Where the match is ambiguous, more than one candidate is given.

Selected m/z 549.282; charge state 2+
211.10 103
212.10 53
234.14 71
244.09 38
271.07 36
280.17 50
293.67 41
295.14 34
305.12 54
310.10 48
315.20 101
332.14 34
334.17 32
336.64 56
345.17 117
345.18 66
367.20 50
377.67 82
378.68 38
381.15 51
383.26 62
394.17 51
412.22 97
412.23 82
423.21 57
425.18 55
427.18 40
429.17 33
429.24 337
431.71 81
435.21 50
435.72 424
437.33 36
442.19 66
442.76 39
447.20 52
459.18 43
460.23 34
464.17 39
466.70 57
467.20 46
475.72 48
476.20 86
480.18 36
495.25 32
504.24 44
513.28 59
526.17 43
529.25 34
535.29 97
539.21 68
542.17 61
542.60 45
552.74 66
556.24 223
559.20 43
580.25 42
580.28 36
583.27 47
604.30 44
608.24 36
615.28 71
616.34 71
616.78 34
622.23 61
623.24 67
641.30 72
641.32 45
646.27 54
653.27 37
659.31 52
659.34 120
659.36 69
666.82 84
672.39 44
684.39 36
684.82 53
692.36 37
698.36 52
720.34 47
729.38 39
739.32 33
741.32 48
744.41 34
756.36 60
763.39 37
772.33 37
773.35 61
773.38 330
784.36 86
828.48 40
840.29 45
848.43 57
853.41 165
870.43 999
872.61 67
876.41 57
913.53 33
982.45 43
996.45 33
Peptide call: INPNTENPAK, very strong, 99%
PTMs: none
Formula: C46H76N14O17
Calculated mass: 1096.5513 Da
Share of listed intensity explained: 42%
From protein: Protein lsb5 (lsb5, P87308)
Taxon: Schizosaccharomyces pombe
Measured neutral mass: 1096.549 Da
Order not shown by the fragments: I1-N2, T5-E6, P8-K10
Interpreted peaks: 211.10 -> b2-NH3 | 315.20 -> y3 | 378.68 -> y7-NH3++ | 412.22 -> y4-NH3 | 429.24 -> y4 | 435.72 -> y8++ | 442.19 -> internal PNTE | 459.18 -> internal NTEN | 556.24 -> internal PNTEN | 641.32 -> y6-H2O | 659.34 -> y6 | 756.36 -> y7-NH3 | 773.38 -> y7 | 853.41 -> y8-NH3 | 870.43 -> y8

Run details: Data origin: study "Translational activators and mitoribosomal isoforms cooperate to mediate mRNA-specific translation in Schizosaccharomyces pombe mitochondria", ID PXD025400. The sample derives from Schizosaccharomyces pombe 927. Sample conditions: material: mitochondria; extract: anti-cMyc immunoprecipitate. Cleaved with trypsin. Measured on timsTOF Pro.